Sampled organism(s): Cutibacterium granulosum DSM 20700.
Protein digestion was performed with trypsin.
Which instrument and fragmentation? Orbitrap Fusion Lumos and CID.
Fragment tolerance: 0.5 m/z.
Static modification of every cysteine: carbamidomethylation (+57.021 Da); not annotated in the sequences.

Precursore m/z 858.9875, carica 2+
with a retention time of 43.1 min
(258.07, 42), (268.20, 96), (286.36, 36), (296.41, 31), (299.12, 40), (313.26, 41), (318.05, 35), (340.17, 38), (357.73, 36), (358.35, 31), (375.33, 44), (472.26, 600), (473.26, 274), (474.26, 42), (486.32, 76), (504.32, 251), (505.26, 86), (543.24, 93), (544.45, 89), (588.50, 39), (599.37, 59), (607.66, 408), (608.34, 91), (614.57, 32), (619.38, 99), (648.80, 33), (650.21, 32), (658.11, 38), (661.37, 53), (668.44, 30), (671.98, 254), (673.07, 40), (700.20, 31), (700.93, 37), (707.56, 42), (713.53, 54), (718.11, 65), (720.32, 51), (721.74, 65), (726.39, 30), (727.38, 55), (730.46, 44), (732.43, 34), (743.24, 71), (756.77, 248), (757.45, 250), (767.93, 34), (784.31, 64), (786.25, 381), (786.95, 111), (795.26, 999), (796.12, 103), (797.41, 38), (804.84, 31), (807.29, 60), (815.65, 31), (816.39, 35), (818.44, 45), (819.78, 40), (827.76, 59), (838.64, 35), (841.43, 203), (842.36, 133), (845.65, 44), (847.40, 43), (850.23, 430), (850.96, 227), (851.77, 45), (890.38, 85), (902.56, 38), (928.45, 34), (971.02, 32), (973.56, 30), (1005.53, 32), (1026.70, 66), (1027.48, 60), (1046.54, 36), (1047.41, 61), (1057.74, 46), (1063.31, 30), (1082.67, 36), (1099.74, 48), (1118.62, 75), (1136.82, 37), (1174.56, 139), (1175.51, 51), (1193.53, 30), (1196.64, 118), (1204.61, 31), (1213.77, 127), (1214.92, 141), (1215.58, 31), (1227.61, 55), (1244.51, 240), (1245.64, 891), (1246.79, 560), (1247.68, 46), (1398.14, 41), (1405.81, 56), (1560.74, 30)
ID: RRPYSVILLDEVEK - confident
Mods: none
Elemental formula: C77H129N21O23
Theoretical neutral mass: 1715.9570 Da
Precursor error: +2.0 ppm
Share of listed intensity explained: 25%
Backbone bonds with an ion: 8 of 13
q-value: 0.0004
Protein match: Chaperone protein ClpB (clpB, U1FBN0)
Location: 669-682
Organism: Cutibacterium granulosum
Neutral mass: 1715.960 Da
Residues the ladder does not order: P3-S5, V6-I7, V12-E13
Fragment annotation:
375.33: y3
504.32: y4
619.38: y5
732.43: y6
845.65: y7
1057.74: y9
313.26: b2
1213.77: b10
607.66: b10(2+)
671.98: b11(2+)
786.25: b13(2+)
358.35: y3-NH3
486.32: y4-H2O
1196.64: b10-NH3
850.23: precursor-H2O(2+)
850.96: precursor-NH3(2+)
505.26: y4 13C